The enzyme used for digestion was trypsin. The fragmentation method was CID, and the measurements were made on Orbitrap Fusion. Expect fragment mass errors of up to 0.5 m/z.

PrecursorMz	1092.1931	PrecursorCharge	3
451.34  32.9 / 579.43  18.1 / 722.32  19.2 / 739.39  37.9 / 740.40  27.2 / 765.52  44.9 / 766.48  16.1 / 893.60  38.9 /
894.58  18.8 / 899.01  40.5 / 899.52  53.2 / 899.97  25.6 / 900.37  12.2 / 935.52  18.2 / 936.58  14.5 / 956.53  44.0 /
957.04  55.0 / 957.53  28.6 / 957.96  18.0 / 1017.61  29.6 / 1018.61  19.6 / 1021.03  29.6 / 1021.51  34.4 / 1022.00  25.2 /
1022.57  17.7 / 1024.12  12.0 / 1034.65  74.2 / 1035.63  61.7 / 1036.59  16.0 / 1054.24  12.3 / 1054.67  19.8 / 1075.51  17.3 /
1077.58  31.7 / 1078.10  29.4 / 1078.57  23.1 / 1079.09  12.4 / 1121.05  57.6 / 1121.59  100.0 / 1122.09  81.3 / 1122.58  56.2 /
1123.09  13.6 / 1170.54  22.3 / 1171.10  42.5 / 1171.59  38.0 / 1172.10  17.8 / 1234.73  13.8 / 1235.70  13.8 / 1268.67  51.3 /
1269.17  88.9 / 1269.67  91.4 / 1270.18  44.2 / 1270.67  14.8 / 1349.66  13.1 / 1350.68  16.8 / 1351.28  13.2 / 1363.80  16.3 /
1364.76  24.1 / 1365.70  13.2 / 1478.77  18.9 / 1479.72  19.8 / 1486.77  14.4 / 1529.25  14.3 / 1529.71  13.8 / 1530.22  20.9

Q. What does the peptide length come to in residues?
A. 25 residues long.

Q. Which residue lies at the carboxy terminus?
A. Lysine, K.

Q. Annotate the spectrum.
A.
451.34,y_1
579.43,y_2
765.52,y_3
893.60,y_5
899.01,y_12^2
956.53,y_13^2
1021.03,y_14^2
1077.58,y_15^2
1121.05,y_16^2
1170.54,y_17^2
1268.67,y_19^2
739.39,b_6
935.52,b_8
1034.65,b_9
1121.59,b_10
1234.73,b_11
1363.80,b_12
1478.77,b_13
722.32,b_6-NH3
1017.61,b_9-NH3
766.48,y_3 iso1
894.58,y_5 iso1
1018.61,b_9-NH3 iso1
1035.63,b_9 iso1
1479.72,b_13 iso1

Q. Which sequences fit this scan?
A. SFVQNYPVVSIEDPFDQDDWGAWQK[iTRAQ8plex], probability 0.99

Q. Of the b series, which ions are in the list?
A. b6, b8, b9, b10, b11, b12 and b13.

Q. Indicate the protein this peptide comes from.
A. Alpha-enolase (Eno1, P17182), residues 282 to 306.